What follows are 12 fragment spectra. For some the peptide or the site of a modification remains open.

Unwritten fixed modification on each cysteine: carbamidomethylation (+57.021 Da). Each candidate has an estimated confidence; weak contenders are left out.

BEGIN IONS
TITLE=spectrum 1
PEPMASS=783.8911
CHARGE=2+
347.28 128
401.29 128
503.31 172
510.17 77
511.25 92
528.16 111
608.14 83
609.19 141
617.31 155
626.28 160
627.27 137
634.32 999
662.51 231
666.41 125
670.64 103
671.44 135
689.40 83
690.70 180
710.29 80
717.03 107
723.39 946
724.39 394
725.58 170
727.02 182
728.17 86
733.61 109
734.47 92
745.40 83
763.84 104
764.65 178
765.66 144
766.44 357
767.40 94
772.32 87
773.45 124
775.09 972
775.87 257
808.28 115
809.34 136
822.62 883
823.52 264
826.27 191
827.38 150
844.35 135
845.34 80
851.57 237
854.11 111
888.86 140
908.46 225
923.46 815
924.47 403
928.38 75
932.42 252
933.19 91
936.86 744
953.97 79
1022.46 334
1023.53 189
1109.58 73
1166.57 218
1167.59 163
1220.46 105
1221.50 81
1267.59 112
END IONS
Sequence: GGGNDGSVTVGYGVVTK
Probability correct: 99%
Peak labels:
p-H2O++ 775.09
y7+ 723.39
y8+ 822.62
y9+ 923.46
y9+ M+1 924.47
y7+ M+1 724.39
y10+ 1022.46
y8+ M+1 823.52
y12+ 1166.57
b10-H2O+ 826.27
y10+ M+1 1023.53
y15++ 727.02
y5+ 503.31
y12+ M+1 1167.59
b8-H2O+ 626.28
b10+ 844.35
y3+ 347.28
y6+ 666.41
b7-NH3+ 528.16
b14+ 1220.46
b9+ 745.40
b14+ M+1 1221.50
b10+ M+1 845.34
y11+ 1109.58

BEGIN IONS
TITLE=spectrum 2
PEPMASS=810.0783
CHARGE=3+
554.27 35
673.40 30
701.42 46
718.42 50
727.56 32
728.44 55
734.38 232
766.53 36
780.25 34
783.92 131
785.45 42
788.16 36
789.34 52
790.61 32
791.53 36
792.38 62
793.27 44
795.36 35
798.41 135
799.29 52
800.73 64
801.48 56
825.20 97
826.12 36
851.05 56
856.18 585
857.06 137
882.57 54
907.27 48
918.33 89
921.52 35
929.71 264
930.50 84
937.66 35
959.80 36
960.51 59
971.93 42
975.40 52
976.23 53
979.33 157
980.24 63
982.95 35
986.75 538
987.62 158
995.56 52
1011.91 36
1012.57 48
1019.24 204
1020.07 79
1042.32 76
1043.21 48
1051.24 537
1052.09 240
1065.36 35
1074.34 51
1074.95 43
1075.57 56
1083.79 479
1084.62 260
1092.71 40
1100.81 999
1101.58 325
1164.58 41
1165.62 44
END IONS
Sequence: VEVENFPAFIVVDNKGNDFFK
Probability correct: 90%
Peak labels:
y19++ 1100.81
y15++ 856.18
y17++ 986.75
y18++ 1051.24
y16++ 929.71
y19+++ 734.38
b7-NH3+ or y14-H2O++ 798.41
b6+ 718.42

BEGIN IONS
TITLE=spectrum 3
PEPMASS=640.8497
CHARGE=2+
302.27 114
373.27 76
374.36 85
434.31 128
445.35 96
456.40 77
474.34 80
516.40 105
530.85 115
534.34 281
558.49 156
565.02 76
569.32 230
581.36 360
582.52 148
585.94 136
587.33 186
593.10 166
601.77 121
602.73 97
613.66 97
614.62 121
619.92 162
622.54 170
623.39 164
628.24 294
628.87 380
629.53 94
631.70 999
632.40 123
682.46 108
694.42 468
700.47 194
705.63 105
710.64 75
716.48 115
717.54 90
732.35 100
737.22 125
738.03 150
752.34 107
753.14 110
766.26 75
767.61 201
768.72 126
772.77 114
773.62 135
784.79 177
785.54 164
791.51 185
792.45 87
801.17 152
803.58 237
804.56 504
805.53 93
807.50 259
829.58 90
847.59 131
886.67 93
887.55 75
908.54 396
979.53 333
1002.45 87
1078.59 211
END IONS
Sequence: MAVATLLFEGTK
Probability correct: 99%
Peak labels:
p-H2O++ 631.70
y6+ 694.42
y8+ 908.54
y5+ 581.36
y9+ 979.53
y7+ 807.50
b6-H2O+ 569.32
y10+ 1078.59
b7+ 700.47
b6+ 587.33
y5+ M+1 582.52
b8+ 847.59
y4+ 434.31
b3+ 302.27
b7-H2O+ 682.46
b8-H2O+ 829.58
b5+ 474.34
b5-H2O+ 456.40
b4+ 373.27

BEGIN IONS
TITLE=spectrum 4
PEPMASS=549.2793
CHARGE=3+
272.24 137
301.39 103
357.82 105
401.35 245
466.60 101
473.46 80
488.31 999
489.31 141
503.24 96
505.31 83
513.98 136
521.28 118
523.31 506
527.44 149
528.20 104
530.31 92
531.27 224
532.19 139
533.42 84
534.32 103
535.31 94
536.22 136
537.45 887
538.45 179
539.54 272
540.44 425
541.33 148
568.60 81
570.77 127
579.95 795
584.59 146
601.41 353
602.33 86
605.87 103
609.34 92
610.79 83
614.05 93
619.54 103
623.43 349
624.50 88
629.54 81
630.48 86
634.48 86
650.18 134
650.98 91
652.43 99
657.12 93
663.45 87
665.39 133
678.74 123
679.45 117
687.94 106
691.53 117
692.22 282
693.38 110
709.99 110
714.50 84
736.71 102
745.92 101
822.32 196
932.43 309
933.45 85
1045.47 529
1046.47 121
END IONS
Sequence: VGTTSEDLEILSEPR
Probability correct: 90%
Peak labels:
y4+ 488.31
b11++ 579.95
b10+ 1045.47
b10++ 523.31
y5+ 601.41
b12++ 623.43
b9+ 932.43
y3+ 401.35
y4+ M+1 489.31
y2+ 272.24
b10+ M+1 1046.47
b13++ 687.94
y5++ 301.39
b14++ or y13-H2O++ 736.71
y5+ M+1 602.33
b9+ M+1 933.45
y6+ 714.50

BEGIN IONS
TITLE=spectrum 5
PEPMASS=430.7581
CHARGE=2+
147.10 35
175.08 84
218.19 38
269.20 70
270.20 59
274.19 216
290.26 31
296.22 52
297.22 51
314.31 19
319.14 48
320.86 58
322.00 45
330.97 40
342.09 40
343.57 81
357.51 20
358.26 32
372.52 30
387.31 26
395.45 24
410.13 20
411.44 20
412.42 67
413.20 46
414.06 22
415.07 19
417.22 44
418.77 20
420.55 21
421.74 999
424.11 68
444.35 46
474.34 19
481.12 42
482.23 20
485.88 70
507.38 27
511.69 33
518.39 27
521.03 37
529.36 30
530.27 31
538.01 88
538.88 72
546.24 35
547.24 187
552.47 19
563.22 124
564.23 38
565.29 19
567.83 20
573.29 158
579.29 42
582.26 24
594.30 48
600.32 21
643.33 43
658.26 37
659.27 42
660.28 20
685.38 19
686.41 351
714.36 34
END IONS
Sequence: SSLEILAK
Probability correct: 99%
Peak labels:
p-H2O++ 421.74
y6+ 686.41
y5+ 573.29
b2+ 175.08
y6++ 343.57
y4+ 444.35
b4+ 417.22
b6+ 643.33
y2+ 218.19
b7+ 714.36
b5+ 530.27

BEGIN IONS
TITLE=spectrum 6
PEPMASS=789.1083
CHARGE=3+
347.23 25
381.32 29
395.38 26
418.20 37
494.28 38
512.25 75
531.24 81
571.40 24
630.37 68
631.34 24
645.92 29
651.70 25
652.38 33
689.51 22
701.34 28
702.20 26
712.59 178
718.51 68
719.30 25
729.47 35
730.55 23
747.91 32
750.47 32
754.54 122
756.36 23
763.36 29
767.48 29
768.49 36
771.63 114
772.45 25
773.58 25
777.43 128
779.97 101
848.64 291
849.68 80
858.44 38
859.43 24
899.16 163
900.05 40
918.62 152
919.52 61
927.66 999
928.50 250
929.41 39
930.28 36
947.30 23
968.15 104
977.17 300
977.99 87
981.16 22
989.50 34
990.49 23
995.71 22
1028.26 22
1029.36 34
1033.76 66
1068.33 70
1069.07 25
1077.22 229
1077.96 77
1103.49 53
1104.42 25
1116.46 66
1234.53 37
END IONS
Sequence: VLSLVGTPNQTLLDKINSPEAR
Probability correct: 99%
Peak labels:
y17++ 927.66
y18++ 977.17
y15++ 848.64
y20++ 1077.22
y20-H2O+++ 712.59
y16++ 899.16
y17-H2O++ 918.62
y18-H2O++ 968.15
b5+ 512.25
y19++ 1033.76
y7-H2O+ 768.49
b7-H2O+ 652.38
b8+ 767.48

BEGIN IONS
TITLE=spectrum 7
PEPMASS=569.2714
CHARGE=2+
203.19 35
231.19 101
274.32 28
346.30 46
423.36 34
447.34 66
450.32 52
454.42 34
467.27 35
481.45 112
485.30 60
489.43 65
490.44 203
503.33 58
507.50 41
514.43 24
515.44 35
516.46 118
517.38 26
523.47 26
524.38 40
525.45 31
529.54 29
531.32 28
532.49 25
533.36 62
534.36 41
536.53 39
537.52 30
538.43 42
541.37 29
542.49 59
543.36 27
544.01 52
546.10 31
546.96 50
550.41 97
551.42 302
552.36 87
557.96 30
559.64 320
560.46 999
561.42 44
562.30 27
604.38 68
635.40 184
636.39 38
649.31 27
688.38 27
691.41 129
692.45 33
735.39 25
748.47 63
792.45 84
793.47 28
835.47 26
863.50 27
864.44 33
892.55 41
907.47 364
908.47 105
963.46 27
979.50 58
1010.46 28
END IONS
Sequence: SASGSLGQSESK
Probability correct: 99%
Peak labels:
p-H2O++ 560.46
y10++ 490.44
y6+ 635.40
y10-H2O++ 481.45
y7+ 748.47
b6-H2O+ 485.30
b6+ 503.33
y10+ 979.50
y4+ 450.32
y3-NH3+ 346.30
y9+ 892.55
y6+ M+1 636.39
b8+ 688.38
y8+ 835.47

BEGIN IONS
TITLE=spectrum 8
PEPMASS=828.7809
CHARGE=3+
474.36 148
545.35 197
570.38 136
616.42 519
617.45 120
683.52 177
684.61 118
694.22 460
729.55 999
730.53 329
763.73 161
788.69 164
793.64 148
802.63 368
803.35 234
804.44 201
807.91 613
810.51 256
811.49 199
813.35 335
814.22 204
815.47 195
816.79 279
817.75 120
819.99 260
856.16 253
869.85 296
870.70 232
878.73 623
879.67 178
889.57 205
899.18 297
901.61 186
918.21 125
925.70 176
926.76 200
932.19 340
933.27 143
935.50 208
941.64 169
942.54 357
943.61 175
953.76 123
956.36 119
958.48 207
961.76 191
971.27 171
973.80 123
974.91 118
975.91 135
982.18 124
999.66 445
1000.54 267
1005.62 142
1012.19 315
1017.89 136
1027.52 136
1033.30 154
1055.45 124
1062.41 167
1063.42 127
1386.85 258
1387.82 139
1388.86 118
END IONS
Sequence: LKEGAAINQSLSCLGNVIAALADR
Probability correct: 90%
Peak labels:
y7+ 729.55
b17++ 878.73
y6+ 616.42
y10+ 999.66
y9+ 942.54
y7+ M+1 730.53
y10+ M+1 1000.54
y8-H2O+ 810.51
y18++ 958.48
y5+ 545.35
b19-H2O++ 961.76
y17++ 901.61
b7+ 683.52
y9+ M+1 943.61
y4+ 474.36
b6+ 570.38
y6+ M+1 617.45

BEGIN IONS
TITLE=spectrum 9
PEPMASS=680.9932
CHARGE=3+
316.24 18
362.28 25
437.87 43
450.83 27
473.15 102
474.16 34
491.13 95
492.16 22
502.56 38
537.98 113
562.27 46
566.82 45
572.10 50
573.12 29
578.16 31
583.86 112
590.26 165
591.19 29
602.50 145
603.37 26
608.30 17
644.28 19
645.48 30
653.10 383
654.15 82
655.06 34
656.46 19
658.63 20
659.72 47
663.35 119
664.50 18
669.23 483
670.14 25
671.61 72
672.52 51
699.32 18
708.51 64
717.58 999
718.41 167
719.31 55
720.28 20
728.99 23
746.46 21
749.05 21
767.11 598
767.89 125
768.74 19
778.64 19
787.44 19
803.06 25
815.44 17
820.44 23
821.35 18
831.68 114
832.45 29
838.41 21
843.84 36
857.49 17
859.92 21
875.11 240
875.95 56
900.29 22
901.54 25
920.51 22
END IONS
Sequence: EYSEVETEAEWIRPFR
Probability correct: 99%
Peak labels:
y11++ 717.58
y12++ 767.11
y10++ 653.10
y14++ 875.11
b5-H2O+ 590.26
y9++ 602.50
y13++ 831.68
y8++ 537.98
y14+++ 583.86
b4-H2O+ 491.13
b5-H2O+ M+1 591.19
b4-H2O+ M+1 492.16
b7+ 838.41

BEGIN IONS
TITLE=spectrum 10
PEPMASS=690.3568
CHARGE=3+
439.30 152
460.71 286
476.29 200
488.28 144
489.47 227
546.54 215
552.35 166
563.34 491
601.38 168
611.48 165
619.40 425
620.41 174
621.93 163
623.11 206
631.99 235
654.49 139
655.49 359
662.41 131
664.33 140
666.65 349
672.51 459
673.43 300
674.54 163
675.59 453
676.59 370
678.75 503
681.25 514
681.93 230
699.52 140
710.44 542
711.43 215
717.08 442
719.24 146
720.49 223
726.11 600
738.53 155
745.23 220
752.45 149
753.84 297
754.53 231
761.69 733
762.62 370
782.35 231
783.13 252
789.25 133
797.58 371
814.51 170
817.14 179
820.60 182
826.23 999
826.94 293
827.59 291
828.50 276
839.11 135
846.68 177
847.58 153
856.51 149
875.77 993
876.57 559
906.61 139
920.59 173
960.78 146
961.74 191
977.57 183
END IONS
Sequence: SGLTFITSGIDGPLFSPTMK
Probability correct: 99%
Peak labels:
y14++ 726.11
y6+ 710.44
y5+ 563.34
y13++ 675.59
b6+ 619.40
b16++ 797.58
b15++ 753.84
y12++ 631.99
y15++ 782.35
b10++ or y9++ 489.47
b7+ 720.49
y6+ M+1 711.43
y4+ 476.29
y9+ or b10+ 977.57
b6+ M+1 620.41
y8+ 920.59
b6-H2O+ 601.38
b5-H2O+ 488.28
y17++ 906.61

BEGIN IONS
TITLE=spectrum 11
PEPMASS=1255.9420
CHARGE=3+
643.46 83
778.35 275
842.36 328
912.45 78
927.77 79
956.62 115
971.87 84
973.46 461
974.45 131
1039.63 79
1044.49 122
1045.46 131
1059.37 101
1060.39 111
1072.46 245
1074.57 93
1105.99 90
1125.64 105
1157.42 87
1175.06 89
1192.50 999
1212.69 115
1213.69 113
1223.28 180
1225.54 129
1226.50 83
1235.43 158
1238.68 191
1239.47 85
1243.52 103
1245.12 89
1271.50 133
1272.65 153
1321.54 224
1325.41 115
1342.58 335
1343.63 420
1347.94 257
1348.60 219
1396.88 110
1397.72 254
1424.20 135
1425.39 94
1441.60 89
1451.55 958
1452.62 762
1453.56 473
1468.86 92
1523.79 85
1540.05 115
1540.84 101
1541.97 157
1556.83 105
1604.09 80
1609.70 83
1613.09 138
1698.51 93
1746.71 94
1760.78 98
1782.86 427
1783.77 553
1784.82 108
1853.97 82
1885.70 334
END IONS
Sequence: TSPQEYPAVVQAAPTPQFAPYAPPTQYTAGM(ox)ELDL
Probability correct: 60%
Peak labels:
y13+ 1451.55
y13+ M+1 1452.62
y16+ M+1 1783.77
b9+ 973.46
y16+ 1782.86
b13+ 1342.58
b10+ 1072.46
b12+ 1271.50
b9+ M+1 974.45
a10+ 1044.49
b30-H2O++ 1556.83
a12+ 1243.52
b33++ 1760.78
y17+ 1853.97

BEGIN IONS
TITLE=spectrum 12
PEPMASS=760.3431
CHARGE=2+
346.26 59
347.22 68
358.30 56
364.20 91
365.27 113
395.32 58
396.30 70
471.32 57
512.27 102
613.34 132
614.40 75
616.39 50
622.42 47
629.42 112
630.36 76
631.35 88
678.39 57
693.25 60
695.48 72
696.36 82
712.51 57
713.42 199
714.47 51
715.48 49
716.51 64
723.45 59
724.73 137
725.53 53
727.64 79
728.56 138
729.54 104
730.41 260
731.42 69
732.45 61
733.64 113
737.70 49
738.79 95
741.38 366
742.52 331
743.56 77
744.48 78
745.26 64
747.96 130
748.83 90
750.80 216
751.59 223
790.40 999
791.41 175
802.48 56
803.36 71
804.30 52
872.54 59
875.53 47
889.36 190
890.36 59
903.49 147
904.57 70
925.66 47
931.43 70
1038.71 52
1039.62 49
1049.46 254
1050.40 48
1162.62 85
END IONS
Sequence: NNELCVPCMNIR
Probability correct: 90%
Peak labels:
y6+ 790.40
b6+ 730.41
y8+ 1049.46
p-H2O++ 751.59
b6-NH3+ 713.42
y7+ 889.36
y6+ M+1 791.41
b5-H2O+ 613.34
b5+ 631.35
y9+ 1162.62
b6+ M+1 731.42
y5+ 693.25
y7+ M+1 890.36
y7-NH3+ 872.54
b4+ 471.32
b3+ 358.30
b6-NH3+ M+1 714.47
y8+ M+1 1050.40

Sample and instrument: Sample organism: Magallana gigas. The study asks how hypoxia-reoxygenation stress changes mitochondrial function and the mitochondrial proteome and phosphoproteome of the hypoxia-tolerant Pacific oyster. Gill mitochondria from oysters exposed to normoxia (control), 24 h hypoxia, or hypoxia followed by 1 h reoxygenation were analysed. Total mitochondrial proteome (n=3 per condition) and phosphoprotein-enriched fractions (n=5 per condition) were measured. Digestion of the proteins employed trypsin. Fragment m/z values are accurate only to about 0.5.